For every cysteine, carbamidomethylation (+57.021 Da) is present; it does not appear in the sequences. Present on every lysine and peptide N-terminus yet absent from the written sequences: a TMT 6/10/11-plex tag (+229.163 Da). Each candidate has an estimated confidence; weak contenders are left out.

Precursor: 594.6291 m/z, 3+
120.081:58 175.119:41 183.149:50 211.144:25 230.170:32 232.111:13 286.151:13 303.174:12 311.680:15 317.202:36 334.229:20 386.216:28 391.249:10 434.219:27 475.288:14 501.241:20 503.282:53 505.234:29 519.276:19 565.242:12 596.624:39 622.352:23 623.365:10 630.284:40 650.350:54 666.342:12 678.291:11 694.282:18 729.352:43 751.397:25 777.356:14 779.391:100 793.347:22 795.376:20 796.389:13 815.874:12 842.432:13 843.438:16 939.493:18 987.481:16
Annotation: 175.12 y1, 303.17 y2, 565.24 y4, 694.28 y5, 793.35 y6, 317.20 b1, 503.28 b2, 650.35 b3, 779.39 b4, 286.15 y2-NH3, 386.22 y3-CH4SO, 501.24 y4-CH4SO, 630.28 y5-CH4SO, 729.35 y6-CH4SO, 842.43 y7-CH4SO, 939.49 y8-CH4SO, 475.29 a2, 622.35 a3, 751.40 a4, 183.15 internal PL-CO, 211.14 internal PL, 120.08 Imm-F, 230.17 cleaved tag
Best match: SWFEPLVEDM(ox)QR - 0.99
Modifications: oxidation on M10; Elemental formula: C77[13C]4H121N18[15N]O24S; Intensity explained: 72%; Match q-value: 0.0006

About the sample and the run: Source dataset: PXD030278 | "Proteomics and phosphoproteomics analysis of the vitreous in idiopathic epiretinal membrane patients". The sample comes from Homo sapiens. The study characterizes the vitreous proteome and phosphoproteome of patients with idiopathic epiretinal membrane, compared with patients with idiopathic macular hole as controls, to find fibrosis-related biomarkers and therapeutic targets. Samples were TMT-labelled and pooled, with parallel reaction monitoring used for verification. Conditions of this sample: material: vitreous humor. Enzyme used for proteolysis: trypsin. The mass spectrometer used was Orbitrap Exploris 480, with HCD as the fragmentation method.